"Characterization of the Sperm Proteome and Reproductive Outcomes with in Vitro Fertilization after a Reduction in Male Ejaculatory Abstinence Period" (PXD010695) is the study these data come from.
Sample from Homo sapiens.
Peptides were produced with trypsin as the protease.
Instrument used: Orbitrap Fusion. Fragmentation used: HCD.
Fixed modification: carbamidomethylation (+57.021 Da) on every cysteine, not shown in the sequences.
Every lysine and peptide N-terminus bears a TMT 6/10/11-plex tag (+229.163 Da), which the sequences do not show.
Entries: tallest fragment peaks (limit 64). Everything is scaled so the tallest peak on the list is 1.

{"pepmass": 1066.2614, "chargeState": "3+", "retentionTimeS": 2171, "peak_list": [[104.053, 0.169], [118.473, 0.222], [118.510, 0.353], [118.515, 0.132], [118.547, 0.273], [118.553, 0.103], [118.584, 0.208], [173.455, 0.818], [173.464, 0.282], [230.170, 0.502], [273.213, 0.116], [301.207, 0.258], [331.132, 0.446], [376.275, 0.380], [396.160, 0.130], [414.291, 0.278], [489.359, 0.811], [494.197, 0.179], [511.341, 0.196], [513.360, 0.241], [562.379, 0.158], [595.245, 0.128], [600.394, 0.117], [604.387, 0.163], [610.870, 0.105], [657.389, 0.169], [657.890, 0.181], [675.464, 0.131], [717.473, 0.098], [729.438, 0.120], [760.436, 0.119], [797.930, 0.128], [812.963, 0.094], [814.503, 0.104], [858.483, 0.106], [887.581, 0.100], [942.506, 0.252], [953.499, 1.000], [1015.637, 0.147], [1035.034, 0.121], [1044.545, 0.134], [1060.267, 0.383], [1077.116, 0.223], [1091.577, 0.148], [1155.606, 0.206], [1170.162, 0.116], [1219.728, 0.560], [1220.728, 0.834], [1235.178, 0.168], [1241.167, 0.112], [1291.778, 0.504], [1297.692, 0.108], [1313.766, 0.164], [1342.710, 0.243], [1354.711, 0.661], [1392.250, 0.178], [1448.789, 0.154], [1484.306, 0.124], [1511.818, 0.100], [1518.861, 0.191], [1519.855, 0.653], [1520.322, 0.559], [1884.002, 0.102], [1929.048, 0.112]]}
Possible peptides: none found
Precursor neutral mass: 3195.762 Da